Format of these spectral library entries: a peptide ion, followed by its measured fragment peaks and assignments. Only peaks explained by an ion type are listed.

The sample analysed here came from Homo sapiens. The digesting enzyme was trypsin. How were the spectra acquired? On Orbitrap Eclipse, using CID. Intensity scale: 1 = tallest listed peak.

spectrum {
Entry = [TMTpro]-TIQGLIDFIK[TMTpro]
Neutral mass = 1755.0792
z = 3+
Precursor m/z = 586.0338
451.319 = 1.00 <y1> | 519.330 = 0.03 <b2> | 564.409 = 0.44 <y2> | 629.414 = 0.02 <b3-H2O>
630.364 = 0.07 <b3-NH3> | 647.414 = 0.04 <b3> | 704.420 = 0.08 <b4> | 711.474 = 0.08 <y3>
817.504 = 0.14 <b5> | 826.507 = 0.12 <y4> | 1045.620 = 0.10 <b7>
}
Chance of being right: 0.99